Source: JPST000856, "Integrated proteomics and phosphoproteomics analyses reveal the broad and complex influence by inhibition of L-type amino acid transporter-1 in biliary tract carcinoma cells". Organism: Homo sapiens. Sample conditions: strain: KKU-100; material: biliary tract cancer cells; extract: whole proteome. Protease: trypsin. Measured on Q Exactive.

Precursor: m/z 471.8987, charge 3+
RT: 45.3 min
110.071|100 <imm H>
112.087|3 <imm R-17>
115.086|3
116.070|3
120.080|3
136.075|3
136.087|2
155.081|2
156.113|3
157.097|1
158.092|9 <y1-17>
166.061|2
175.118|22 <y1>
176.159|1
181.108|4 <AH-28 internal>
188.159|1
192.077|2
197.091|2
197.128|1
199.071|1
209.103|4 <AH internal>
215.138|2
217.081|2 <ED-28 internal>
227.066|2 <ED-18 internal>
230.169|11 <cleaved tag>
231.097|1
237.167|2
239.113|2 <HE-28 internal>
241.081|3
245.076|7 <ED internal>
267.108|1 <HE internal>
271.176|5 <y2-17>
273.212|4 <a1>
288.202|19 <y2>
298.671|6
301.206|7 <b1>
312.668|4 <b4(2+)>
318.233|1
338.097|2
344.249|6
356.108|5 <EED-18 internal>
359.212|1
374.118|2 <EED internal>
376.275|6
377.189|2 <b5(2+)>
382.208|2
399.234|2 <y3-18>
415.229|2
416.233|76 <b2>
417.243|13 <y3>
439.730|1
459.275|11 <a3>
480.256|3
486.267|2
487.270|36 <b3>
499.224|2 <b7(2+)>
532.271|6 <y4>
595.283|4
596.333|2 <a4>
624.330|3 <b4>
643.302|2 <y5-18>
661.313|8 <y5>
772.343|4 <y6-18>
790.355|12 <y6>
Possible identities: {"[+229.1629]-ADAHEEDELR": "firm"}
Mods: a TMT 6/10/11-plex tag on the N-terminus | Molecular formula: C55[13C]4H93N16[15N]O23 | Theoretical neutral mass: 1412.6735 Da | Mass error: +0.6 ppm | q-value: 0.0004 | From protein: Coiled-coil domain-containing protein 93 (CCDC93, Q567U6) | Residues: 237-246 | Taxon: Homo sapiens